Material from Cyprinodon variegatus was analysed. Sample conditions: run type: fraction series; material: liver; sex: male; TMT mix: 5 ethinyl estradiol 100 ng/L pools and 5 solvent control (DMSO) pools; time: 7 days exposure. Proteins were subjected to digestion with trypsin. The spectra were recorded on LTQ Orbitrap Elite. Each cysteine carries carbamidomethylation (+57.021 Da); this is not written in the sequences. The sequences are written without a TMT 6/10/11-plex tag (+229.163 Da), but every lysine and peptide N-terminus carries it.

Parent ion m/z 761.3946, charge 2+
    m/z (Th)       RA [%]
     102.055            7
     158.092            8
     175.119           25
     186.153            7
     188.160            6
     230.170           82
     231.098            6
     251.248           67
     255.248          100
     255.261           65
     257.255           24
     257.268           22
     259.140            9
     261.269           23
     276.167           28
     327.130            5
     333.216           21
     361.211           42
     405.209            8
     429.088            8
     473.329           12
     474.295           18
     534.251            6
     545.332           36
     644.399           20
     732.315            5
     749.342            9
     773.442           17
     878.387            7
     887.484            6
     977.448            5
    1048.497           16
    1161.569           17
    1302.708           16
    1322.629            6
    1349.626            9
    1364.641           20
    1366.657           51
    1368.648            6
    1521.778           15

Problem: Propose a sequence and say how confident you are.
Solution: MIAVENTEETR, 99%

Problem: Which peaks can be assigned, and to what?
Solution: intact tag 230.170; b1 361.211; b3 545.332; y2 276.167; y1 175.119; a1 333.216; b4 644.399; b2 474.295; b5 773.442; y10 1161.569; y9 1048.497; prec 1521.778; y2-NH3 259.140; y6 749.342; y1-NH3 158.092; y3 405.209; y7 878.387; imm(E) 102.055; y4 534.251; b6 887.484; y6-NH3 732.315; y8 977.448

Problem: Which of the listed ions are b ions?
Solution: b1, b2, b3, b4, b5 and b6.

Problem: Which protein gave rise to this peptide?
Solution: Ig-like domain-containing protein (A0A3Q2CJA8), residues 165 to 175; the same sequence is also encoded elsewhere (other genes: 1).